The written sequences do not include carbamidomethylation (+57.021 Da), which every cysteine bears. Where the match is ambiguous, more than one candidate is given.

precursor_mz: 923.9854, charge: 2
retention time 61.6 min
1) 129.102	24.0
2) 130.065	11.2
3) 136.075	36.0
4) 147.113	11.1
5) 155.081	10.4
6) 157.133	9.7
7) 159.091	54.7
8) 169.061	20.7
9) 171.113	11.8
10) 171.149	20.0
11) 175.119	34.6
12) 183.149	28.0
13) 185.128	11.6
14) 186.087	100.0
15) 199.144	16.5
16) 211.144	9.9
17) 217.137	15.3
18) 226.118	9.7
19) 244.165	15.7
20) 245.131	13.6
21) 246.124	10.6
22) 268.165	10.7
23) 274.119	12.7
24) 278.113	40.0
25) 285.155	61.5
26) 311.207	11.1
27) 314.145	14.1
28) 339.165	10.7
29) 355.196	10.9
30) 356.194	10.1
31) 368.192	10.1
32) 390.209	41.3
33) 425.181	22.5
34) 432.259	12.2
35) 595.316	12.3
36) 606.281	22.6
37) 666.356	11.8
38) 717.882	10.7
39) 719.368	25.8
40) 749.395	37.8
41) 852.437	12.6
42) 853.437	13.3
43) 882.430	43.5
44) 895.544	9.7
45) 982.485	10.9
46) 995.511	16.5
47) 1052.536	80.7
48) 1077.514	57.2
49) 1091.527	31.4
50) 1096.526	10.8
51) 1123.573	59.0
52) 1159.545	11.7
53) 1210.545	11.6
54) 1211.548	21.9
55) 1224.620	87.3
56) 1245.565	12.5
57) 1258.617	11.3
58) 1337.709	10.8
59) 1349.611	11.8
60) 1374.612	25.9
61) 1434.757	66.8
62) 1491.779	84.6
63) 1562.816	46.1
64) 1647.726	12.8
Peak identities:
  175.119 y1
  390.209 y4
  606.281 y6
  719.368 y7
  882.430 y8
  995.511 y9
  1052.536 y10
  1123.573 y11
  1224.620 y12
  1337.709 y13
  1434.757 y14
  717.882 y14(2+)
  1491.779 y15
  1562.816 y16
  186.087 b2
  285.155 b3
  356.194 b4
  169.061 b2-NH3
  339.165 b4-NH3
  155.081 GP internal
  171.113 VA internal
  183.149 PI-CO internal
  211.144 PI internal
  226.118 AGP internal
  268.165 GPI internal
  136.075 imm. Y
Candidate sequences:
1. GQVAGPITAGLYLTDSAGR (very high)
Mods: none; Mass error: -1.2 ppm; Intensity explained: 58%; Bonds covered: 14 of 18; Residues the ladder does not order: G1-Q2, T14-D15, S16-G18

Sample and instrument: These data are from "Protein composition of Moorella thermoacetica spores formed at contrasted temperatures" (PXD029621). The sample comes from Moorella thermoacetica ATCC 39073. Experimental condition: strain: ATCC 39073; material: spores; treatment: sporulation at 55 °C; medium: meat liver agar; extract: total spore protein extract. Digest: trypsin. Fragmentation was carried out by HCD, with Exactive Plus as the instrument.